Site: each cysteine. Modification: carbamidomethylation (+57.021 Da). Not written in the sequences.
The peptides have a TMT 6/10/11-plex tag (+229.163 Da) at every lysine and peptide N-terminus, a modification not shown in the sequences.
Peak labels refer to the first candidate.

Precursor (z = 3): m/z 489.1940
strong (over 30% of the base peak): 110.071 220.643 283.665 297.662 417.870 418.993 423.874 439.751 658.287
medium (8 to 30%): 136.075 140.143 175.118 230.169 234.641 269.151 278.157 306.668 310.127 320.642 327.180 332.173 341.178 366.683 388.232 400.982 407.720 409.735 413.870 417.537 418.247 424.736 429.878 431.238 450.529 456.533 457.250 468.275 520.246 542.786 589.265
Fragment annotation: imm(H) at 110.071, y1 at 175.118, intact tag at 230.169, b2++ at 234.641, b3-H3PO4++ at 269.151, b4-H3PO4++ at 297.662, b5-H3PO4++ at 341.178, p-H3PO4+++ at 456.533, b2 at 468.275, y6 at 520.246, y7-H3PO4 at 589.265
Rank 1: THS[Phospho]GSS[Phospho]GGSGSR
Match confidence: 45%
Other contenders: THSGS[Phospho]S[Phospho]GGSGSR, probability 35%
Too few site-determining ions to place the modification firmly.
Protein: Abl interactor 1a isoform X1 (abi1a, A0A8M3AND6); Residues: 239-250; Taxon: Danio rerio

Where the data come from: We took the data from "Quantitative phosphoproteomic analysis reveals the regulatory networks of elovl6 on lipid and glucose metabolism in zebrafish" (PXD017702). The material is from Danio rerio. Conditions of this sample: material: liver; extract: IMAC phosphopeptide enrichment; tmt mix: wild type and elovl6 knockout livers. Protease for the digest: trypsin. The mass spectrometer used was Q Exactive Plus, with HCD as the fragmentation method.